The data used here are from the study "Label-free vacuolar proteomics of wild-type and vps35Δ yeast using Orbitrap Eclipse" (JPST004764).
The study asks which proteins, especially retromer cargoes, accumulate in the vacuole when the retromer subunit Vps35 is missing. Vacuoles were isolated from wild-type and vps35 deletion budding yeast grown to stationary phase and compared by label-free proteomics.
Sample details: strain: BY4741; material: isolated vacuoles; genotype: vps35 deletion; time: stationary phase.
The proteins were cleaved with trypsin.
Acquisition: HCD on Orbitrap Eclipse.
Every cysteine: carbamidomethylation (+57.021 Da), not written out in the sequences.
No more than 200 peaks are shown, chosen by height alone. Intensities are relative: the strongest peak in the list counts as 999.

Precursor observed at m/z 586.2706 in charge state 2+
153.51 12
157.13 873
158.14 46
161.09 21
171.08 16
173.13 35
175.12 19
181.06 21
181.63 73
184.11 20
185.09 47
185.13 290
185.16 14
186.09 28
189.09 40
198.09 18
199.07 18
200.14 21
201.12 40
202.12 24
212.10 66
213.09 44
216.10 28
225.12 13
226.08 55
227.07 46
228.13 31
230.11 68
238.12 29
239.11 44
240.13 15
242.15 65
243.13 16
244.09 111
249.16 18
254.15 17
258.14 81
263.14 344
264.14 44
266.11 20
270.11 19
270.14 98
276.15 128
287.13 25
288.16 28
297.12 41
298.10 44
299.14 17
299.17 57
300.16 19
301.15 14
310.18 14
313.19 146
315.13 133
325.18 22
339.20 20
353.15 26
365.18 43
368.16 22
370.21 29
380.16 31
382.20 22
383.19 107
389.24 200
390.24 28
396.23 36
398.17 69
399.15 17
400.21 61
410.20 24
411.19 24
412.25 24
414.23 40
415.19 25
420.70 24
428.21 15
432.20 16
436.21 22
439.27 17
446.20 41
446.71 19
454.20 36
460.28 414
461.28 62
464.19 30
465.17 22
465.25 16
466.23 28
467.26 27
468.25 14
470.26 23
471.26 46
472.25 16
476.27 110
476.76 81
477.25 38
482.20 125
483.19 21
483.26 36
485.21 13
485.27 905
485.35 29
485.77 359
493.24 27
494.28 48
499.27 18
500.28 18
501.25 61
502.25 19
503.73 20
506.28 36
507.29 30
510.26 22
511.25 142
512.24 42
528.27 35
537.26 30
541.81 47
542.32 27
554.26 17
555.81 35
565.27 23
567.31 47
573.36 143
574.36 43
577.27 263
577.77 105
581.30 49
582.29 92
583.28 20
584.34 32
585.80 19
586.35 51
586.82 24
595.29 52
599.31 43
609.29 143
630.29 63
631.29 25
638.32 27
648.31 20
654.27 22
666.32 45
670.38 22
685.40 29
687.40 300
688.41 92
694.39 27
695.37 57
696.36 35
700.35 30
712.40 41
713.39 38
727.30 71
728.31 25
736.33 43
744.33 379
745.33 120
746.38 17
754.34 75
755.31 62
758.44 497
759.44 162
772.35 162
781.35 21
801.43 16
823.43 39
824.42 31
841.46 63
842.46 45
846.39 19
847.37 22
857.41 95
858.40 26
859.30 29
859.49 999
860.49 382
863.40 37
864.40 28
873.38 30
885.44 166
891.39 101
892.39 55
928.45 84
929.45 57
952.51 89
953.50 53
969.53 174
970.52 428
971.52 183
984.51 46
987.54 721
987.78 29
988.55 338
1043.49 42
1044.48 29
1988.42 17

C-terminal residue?
The residue is phenylalanine (F).

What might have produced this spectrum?
QDAINETHPF
Probability correct: 99%

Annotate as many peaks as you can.
216.10 -> a2 | 226.08 -> b2-H2O | 227.07 -> b2-NH3 | 244.09 -> b2 | 263.14 -> y2 | 264.14 -> y2 13C | 287.13 -> a3 | 297.12 -> b3-H2O | 298.10 -> b3-NH3 | 315.13 -> b3 | 410.20 -> b4-H2O | 411.19 -> b4-NH3 | 420.70 -> y7-NH3(2+) | 428.21 -> b4 | 446.20 -> b8-H2O(2+) | 501.25 -> y4 | 502.25 -> y4 13C | 503.73 -> b9(2+) | 577.27 -> parent-H2O(2+) | 577.77 -> parent-H2O(2+) 13C | 630.29 -> y5 | 631.29 -> y5 13C | 654.27 -> b6-NH3 | 727.30 -> y6-NH3 | 728.31 -> y6-NH3 13C | 744.33 -> y6 | 745.33 -> y6 13C | 754.34 -> b7-H2O | 755.31 -> b7-NH3 | 772.35 -> b7 | 857.41 -> y7 | 891.39 -> b8-H2O | 892.39 -> b8-H2O 13C | 928.45 -> y8 | 929.45 -> y8 13C | 1043.49 -> y9 | 1044.48 -> y9 13C

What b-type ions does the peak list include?
b2, b3, b4, b7 and b9.

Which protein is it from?
Low affinity vacuolar monovalent cation/H(+) antiporter (VNX1, P42839), residues 192 to 201.

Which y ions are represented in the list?
y2, y4, y5, y6, y7, y8 and y9.